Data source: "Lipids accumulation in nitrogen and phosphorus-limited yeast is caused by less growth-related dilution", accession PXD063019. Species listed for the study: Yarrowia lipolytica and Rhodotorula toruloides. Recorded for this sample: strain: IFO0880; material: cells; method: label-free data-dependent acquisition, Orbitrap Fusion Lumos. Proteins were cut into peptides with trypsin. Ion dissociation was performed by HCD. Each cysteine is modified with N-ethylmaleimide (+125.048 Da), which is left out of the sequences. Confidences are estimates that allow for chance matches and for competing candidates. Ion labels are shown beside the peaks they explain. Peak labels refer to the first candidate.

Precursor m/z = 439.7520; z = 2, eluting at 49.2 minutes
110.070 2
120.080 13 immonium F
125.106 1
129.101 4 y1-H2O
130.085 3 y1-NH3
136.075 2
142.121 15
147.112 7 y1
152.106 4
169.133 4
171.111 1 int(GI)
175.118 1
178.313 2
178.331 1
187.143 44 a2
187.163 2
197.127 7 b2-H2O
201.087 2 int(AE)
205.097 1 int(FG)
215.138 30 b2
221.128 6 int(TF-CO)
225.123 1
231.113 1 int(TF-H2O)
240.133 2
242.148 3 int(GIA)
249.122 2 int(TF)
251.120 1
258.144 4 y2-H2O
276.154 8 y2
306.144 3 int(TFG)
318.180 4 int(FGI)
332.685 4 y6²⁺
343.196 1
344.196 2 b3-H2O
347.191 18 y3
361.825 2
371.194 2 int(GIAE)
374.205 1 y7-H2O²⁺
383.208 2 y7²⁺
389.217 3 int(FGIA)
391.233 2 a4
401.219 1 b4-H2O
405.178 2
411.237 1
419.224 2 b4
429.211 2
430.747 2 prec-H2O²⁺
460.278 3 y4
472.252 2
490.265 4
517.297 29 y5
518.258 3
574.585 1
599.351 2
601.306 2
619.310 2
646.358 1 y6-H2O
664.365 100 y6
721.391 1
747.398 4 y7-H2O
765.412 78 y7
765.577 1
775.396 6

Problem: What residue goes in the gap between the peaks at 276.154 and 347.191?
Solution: The observed gap, 71.037, agrees with the residue mass of alanine (A), 71.037.

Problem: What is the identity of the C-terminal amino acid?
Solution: K, that is, lysine.

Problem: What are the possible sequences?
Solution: ITFGIAEK (almost certain, 99%)

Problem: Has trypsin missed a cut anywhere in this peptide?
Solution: Count: 0.

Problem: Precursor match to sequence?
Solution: Expected m/z 439.7527; deviation -1.7 ppm.

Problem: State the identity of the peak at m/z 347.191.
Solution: Assignment for m/z 347.191: y3, i.e. the last 3 residues (AEK), charge 1+.